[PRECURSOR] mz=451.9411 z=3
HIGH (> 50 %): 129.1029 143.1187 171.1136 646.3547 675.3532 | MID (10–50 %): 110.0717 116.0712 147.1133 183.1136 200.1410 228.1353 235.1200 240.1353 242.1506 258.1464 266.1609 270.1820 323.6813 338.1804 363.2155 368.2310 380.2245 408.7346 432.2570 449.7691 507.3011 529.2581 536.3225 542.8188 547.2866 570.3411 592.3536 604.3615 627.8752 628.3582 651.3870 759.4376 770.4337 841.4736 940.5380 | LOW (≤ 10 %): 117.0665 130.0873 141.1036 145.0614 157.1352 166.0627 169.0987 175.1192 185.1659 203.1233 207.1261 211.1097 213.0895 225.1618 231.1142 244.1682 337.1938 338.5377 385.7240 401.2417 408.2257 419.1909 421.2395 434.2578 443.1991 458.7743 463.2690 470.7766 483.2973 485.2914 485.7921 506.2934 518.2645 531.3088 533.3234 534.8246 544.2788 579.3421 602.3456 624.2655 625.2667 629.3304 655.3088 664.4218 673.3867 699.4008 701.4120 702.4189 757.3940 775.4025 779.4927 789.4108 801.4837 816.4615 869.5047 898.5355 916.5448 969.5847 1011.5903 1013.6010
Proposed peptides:
1) VAVAPHKPAPAAKP	99%
Calculated mass: 1352.7929 Da; Precursor error: +6.4 ppm; Matched intensity: 32%; Backbone bonds with an ion: 10 of 13; Protein: DUF2092 domain-containing protein (C3Y92_16470, A0A4P6I458); Measured neutral mass: 1352.801 Da
Explained peaks: 116.0712 (y1), 244.1682 (y2), 483.2973 (y5), 242.1506 (y5 2+), 651.3870 (y7), 779.4927 (y8), 916.5448 (y9), 458.7743 (y9 2+), 1013.6010 (y10), 507.3011 (y10 2+), 542.8188 (y11 2+), 592.3536 (y12 2+), 627.8752 (y13 2+), 171.1136 (b2), 270.1820 (b3), 368.2310 (y4-H2O), 143.1187 (a2), 240.1353 (int(APA)), 363.2155 (int(PHK)), 408.2257 (int(PAPAA)), 531.3088 (int(PHKPA)), 536.3225 (int(PAPAAK)), 628.3582 (int(PHKPAP)), 110.0717 (Imm-H)

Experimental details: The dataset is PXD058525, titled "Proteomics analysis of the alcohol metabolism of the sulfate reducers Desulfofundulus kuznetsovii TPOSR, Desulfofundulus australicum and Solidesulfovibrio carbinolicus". Sample conditions: material: cells; genotype: wild type; treatment: electron donor: ethanol; dose: 20 mM; medium: sulfate basal medium with cobalt and vitamin B12; time: mid-exponential phase. The digesting enzyme was trypsin. MS/MS on Orbitrap Exploris 480, fragmentation by HCD.